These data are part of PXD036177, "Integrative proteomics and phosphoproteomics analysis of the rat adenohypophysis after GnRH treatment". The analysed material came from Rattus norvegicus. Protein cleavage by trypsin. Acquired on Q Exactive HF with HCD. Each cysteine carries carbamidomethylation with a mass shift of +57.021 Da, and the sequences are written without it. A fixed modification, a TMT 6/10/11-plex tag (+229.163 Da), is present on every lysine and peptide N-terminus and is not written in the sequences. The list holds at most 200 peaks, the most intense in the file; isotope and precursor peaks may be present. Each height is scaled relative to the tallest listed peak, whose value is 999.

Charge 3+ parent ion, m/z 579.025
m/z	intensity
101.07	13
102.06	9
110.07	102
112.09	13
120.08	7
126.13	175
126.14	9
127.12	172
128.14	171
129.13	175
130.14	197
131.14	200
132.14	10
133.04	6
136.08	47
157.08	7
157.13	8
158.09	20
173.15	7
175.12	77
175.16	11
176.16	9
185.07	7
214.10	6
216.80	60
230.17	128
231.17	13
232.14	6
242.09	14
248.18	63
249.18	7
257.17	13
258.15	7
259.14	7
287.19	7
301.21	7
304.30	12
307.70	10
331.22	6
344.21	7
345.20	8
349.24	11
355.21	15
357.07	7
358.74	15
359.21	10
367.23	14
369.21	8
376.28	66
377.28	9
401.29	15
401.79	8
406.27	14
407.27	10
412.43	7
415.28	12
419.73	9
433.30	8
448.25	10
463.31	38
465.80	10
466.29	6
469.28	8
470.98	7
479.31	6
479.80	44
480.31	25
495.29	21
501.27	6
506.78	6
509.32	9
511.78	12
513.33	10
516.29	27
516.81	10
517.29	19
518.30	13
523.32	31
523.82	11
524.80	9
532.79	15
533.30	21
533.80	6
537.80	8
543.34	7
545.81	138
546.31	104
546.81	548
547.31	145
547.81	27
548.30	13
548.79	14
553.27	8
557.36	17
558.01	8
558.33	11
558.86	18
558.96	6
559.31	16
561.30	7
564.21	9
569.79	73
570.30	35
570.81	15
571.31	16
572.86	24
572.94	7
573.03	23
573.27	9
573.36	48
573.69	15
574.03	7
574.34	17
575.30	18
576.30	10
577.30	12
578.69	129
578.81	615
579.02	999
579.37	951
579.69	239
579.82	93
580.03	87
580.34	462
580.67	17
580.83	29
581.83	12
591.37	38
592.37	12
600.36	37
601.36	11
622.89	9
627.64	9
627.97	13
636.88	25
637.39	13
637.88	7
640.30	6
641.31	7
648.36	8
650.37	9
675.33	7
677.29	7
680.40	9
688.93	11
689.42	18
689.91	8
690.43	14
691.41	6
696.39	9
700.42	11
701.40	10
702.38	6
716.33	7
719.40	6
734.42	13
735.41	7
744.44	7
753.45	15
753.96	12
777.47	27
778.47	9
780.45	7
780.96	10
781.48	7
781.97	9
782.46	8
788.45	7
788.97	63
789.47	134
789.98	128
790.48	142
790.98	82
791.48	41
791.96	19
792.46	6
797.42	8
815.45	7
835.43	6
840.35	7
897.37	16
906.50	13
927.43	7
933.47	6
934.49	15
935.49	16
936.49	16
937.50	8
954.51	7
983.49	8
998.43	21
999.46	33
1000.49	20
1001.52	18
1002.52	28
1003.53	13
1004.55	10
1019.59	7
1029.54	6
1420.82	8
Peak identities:
376.28,y1+ +K
463.31,y2+ +S
591.37,y3+ +Q
690.43,y4+ +V
777.47,y5+ +S
906.50,y6+ +E
1019.59,y7+ +I
688.93,y8++ +K
359.21,b1+ +E
358.74,b2++ +K
415.28,b3++ +I
479.80,b4++ +E
523.32,b5++ +S
572.86,b6++ +V
636.88,b7++ +Q
680.40,b8++ +S
573.36,y3-H2O+
574.34,y3-NH3+
331.22,a1+
573.03,precursor-H2O+++
579.02,precursor+++
101.07,imm(Q)
102.06,imm(E)
230.17,tag ion
126.13,reporter ion
127.12,reporter ion
128.14,reporter ion
129.13,reporter ion
130.14,reporter ion
131.14,reporter ion
132.14,reporter ion isotope
231.17,tag ion isotope
377.28,y1+ isotope
480.31,b4++ isotope
592.37,y3+ isotope
778.47,y5+ isotope
Possible peptides:
- EKIESVQSK | near certain
PTMs: only the fixed ones
Chemical formula: C68[13C]12H138N15[15N]3O23
Share of listed intensity explained: 31%
Bond coverage: 8 of 8
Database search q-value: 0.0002
Measured neutral mass: 1734.053 Da
Residues the ladder does not order: none